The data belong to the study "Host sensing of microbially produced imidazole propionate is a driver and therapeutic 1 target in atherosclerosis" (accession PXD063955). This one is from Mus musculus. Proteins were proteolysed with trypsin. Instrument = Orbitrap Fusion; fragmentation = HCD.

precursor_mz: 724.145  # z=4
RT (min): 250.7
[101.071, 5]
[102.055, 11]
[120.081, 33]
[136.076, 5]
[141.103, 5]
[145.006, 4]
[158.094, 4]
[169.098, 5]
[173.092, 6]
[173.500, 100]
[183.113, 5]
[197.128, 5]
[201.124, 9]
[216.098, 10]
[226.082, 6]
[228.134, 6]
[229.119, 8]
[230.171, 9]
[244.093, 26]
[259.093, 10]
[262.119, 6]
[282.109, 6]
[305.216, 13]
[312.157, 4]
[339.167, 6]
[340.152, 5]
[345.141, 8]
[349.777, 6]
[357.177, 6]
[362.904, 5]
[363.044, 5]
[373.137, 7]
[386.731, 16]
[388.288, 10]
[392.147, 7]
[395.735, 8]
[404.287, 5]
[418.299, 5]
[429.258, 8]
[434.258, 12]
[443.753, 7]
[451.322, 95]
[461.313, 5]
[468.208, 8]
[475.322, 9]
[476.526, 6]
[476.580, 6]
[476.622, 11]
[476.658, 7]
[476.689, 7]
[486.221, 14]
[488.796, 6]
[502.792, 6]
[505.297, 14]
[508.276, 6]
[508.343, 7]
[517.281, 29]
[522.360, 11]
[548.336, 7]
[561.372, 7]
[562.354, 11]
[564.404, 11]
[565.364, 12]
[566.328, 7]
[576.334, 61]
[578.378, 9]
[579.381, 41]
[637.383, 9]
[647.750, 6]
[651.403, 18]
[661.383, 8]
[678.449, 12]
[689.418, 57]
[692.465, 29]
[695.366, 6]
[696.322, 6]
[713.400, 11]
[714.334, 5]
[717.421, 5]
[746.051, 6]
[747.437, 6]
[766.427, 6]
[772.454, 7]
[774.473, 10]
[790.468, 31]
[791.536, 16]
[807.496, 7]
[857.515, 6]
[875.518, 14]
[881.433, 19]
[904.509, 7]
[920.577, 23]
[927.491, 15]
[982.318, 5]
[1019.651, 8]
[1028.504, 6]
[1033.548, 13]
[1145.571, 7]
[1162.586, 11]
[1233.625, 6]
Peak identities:
mz,ion
101.071,imm. Q
102.055,imm. E
228.134,internal VGA
244.093,internal GAD
305.216,tag ion
339.167,internal EQV-H2O
345.141,internal TNE
357.177,internal EQV
373.137,internal NEE
434.258,b_1
451.322,y_1
486.221,internal DLEQ
505.297,b_2
548.336,a_3
561.372,y_2-H2O
562.354,y_2-NH3
576.334,b_3
579.381,y_2
689.418,b_4
692.465,y_3
772.454,b_5-H2O
790.468,b_5
791.536,y_4
904.509,b_6
920.577,y_5
1019.651,y_6
1033.548,b_7
1145.571,b_8-NH3
1162.586,b_8
Suggested sequence: [TMTpro]-EAALTNEEVGADLEQVEVLQK[TMTpro]
How sure: 0.99
PTMs: a TMTpro tag on the N-terminus and a TMTpro tag on K21; Theoretical neutral mass: 2892.5577 Da; Share of listed intensity explained: 45%; Backbone bonds with an ion: 14 of 20; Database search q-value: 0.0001; Protein: Spectrin alpha chain, non-erythrocytic 1 (Sptan1, P16546); Residues: 1111-1131